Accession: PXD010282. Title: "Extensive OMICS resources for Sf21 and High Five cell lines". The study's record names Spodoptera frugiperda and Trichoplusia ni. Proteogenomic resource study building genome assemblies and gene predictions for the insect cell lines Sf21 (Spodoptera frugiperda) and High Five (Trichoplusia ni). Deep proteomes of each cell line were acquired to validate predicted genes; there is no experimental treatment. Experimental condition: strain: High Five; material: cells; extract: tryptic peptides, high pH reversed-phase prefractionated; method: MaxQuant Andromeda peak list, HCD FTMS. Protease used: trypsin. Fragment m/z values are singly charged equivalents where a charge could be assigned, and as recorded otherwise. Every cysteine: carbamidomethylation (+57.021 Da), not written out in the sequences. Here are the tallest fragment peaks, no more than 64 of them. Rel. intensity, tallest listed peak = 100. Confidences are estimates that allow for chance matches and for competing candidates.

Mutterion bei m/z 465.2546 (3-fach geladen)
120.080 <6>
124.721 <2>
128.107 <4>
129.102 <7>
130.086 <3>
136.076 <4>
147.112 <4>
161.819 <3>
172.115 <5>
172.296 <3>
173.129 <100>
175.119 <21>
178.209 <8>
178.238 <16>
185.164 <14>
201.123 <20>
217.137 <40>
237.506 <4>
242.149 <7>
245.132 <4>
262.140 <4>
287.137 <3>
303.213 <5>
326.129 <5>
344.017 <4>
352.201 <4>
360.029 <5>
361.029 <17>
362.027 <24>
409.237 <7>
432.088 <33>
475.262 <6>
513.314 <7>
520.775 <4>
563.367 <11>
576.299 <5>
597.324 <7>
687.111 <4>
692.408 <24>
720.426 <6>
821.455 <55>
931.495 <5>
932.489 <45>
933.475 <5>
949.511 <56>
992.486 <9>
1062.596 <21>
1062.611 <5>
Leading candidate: TVMLQEEFIKR
Confidence in the match: firm, 99%
PTMs: none
Molecular formula: C62H104N16O18S
Calculated mass: 1392.7435 Da
Mass error: -1.1 ppm
Matched intensity: 66%
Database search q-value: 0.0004
Measured neutral mass: 1392.742 Da
Residues whose order the peaks leave open: T1-V2, F8-I9
Interpreted peaks: 120.08 is imm. F, 173.13 is a2, 175.12 is y1, 201.12 is b2, 217.14 is internal-ML-28, 242.15 is internal-LQ, 245.13 is internal-ML, 303.21 is y2, 475.26 is y7^2, 563.37 is y4, 597.32 is y9^2, 692.41 is y5, 821.46 is y6, 931.50 is y7-18, 932.49 is y7-17, 949.51 is y7, 1062.60 is y8